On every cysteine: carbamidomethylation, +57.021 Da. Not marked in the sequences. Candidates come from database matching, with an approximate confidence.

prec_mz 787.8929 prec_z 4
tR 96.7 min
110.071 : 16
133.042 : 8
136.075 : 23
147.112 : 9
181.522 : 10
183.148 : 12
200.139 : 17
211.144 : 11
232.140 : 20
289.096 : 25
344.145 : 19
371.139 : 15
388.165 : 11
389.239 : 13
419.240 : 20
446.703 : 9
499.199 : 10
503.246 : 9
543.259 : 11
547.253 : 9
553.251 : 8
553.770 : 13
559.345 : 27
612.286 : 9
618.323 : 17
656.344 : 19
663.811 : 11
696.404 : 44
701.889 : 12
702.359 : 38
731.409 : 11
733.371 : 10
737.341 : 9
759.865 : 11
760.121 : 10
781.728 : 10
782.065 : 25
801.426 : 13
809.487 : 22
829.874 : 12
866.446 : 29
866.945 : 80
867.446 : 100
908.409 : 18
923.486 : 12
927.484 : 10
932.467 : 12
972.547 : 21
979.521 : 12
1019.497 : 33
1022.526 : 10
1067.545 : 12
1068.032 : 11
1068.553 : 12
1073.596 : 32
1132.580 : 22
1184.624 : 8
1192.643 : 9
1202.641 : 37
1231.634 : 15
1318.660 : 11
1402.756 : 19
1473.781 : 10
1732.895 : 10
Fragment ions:
mz,ion
147.112,y(1)
389.239,y(3)
559.345,y(5)
696.404,y(6)
809.487,y(7)
972.547,y(8)
1073.596,y(9)
1202.641,y(10)
1402.756,y(12)
701.889,y(12) 2+
1473.781,y(13)
211.144,b(2)
543.259,b(6)
656.344,b(7)
503.246,b(10) 2+
553.770,b(11) 2+
663.811,b(13) 2+
1184.624,y(10)-H2O
908.409,b(18)-H2O 2+
183.148,a(2)
110.071,immonium H
136.075,immonium Y
Match: LPAM(+15.99)GGIPHDTYGM(+15.99)TTASIETYIHGILEK (0.99)
Mods: oxidation on M4 and oxidation on M14
Calculated mass: 3147.5257 Da
Precursor mass error: +5.3 ppm
Share of listed intensity explained: 34%
Bond coverage: 16 of 28
Protein's organism: Toxoplasma gondii
Observed mass: 3147.542 Da

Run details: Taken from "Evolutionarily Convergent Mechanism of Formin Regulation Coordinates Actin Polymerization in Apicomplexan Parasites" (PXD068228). Source species: Toxoplasma gondii ME49. The sample: strain: ME49; extract: in-gel tryptic digest. Digest: trypsin. Recorded on Orbitrap Eclipse.